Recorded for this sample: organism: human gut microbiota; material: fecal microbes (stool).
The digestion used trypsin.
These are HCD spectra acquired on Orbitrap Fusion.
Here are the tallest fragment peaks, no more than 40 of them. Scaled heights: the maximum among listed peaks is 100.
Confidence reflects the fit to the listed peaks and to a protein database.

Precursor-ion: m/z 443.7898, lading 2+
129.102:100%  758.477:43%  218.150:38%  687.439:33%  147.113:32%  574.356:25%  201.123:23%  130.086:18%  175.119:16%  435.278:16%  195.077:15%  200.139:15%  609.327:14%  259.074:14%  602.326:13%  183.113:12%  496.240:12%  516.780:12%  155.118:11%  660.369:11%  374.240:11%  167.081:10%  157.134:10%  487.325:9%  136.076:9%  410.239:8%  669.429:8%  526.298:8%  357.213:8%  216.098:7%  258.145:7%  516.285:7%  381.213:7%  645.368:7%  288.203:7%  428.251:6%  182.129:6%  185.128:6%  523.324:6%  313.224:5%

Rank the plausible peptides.
1. KAISLGVAK (very high, 99%)

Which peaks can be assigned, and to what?
147.113 = y1, 218.150 = y2, 374.240 = y4, 487.325 = y5, 574.356 = y6, 687.439 = y7, 758.477 = y8, 200.139 = b2, 313.224 = b3, 669.429 = b7, 129.102 = y1-H2O, 130.086 = y1-NH3, 201.123 = y2-NH3, 357.213 = y4-NH3, 182.129 = b2-H2O, 183.113 = b2-NH3, 435.278 = p-NH3 2+, 157.134 = internal-AI-CO, 185.128 = internal-AI, 258.145 = internal-SLG

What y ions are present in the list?
y1, y2, y4, y5, y6, y7 and y8.

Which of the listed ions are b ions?
b2, b3 and b7.

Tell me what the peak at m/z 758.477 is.
m/z 758.477: y8, the last 8 residues (AISLGVAK), charge 1+.

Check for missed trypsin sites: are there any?
1, after K1.